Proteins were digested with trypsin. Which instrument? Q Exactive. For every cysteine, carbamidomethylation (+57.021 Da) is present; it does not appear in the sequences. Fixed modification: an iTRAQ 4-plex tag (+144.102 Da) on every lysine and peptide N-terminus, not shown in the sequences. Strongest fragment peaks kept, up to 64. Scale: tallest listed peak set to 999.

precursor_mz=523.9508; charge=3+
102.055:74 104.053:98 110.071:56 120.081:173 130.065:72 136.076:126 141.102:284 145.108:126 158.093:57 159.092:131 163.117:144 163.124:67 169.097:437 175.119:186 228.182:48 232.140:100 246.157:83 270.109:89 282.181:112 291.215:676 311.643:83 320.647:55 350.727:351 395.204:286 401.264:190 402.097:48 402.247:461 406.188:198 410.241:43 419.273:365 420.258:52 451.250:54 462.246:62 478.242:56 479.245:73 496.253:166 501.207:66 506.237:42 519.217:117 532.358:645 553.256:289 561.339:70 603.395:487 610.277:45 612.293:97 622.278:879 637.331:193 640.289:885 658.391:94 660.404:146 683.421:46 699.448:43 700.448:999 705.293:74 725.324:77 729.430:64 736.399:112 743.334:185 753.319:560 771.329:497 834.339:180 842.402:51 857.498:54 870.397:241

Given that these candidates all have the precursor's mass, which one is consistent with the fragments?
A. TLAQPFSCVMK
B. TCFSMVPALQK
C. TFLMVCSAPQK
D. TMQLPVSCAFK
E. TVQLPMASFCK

B fits best. Ion types: b and y; matched: 2 for A, 12 for B, 3 for C, 2 for D and 4 for E.

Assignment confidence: near certain
Identified fragments: 104.053: Imm-M, 120.081: Imm-F, 141.102: int. PA-CO, 145.108: intact tag, 169.097: int. PA, 246.157: b1, 282.181: int. PAL, 291.215: y1, 350.727: y5^2, 401.264: y2-H2O, 402.247: y2-NH3, 406.188: b2, 410.241: int. PALQ, 419.273: y2, 532.358: y3, 553.256: b3, 603.395: y4, 612.293: a4, 622.278: b4-H2O, 640.289: b4, 683.421: y5-NH3, 700.448: y5, 743.334: a5, 753.319: b5-H2O, 771.329: b5, 842.402: a6, 870.397: b6